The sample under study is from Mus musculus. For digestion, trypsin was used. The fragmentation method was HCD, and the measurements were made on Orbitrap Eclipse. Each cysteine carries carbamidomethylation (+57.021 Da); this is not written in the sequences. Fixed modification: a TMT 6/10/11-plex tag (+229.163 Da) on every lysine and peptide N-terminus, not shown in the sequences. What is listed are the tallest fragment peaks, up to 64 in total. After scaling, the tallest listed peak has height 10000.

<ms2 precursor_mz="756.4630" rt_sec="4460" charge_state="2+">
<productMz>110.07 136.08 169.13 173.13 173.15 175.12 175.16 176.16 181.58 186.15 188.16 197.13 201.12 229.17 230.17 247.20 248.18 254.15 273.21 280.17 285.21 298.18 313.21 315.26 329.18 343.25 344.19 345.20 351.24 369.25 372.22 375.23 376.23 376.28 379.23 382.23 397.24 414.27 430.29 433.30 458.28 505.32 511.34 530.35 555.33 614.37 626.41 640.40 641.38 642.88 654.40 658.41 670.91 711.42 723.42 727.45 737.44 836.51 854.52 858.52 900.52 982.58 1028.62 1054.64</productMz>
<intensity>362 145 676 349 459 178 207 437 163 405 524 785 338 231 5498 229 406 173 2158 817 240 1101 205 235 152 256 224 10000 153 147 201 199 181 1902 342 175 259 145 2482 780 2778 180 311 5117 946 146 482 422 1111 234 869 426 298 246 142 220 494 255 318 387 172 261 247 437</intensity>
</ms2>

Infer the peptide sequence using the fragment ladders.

A neutral mass of 1510.911 Da follows from the precursor at m/z 756.4630 with charge 2+.

y series, C-terminal end first, starting from the mass of water plus a proton (19.018):
y1 376.28: +357.26 = K(+229.16)
y2 433.30: +57.02 = G
y3 530.35: +97.05 = P
y4 658.41: +128.06 = Q
y6 858.52: +200.11 = tentatively L/I + S, or T + V, order unknown
y8 1054.64: +196.12 = tentatively P + V, order unknown
What remains between the final y ion and the whole peptide (MH+)? 457.28 = tentatively D + L/I, or E + V, after taking off the terminal +229.16, order unknown

With a proton (1.007) as the starting point, the b ladder from the N-terminus reads:
b1 345.20: +344.19 = D with the terminal +229.16
b2 458.28: +113.08 = L/I
b3 555.33: +97.05 = P
b4 654.40: +99.07 = V
b6 854.52: +200.12 = tentatively L/I + S, or T + V, order unknown
b7 982.58: +128.06 = Q
MH+ less water exceeds the last b ion by 511.33, corresponding to residues left unassigned

Combined: DLPV<200.12>QPGK. These steps give only the mass of each gap. Mass does not tell L from I, so L stands for either.

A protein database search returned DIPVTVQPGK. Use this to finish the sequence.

Gap 200.12 -> TV (200.116)
Calculated mass 1510.912 Da; observed 1510.911 Da.

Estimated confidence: very high, 99%
Peak identities: 376.28: y1 | 433.30: y2 | 530.35: y3 | 658.41: y4 | 858.52: y6 | 1054.64: y8 | 345.20: b1 | 458.28: b2 | 555.33: b3 | 654.40: b4 | 854.52: b6 | 982.58: b7 | 640.40: y4-H2O | 641.38: y4-NH3 | 737.44: b5-H2O | 836.51: b6-H2O | 430.29: a2 | 626.41: a4 | 169.13: PV-CO internal | 173.13: VT-CO internal | 197.13: PV internal | 201.12: VT internal | 280.17: PVT-H2O internal | 298.18: PVT internal | 329.18: TVQ internal | 397.24: PVTV internal | 230.17: tag ion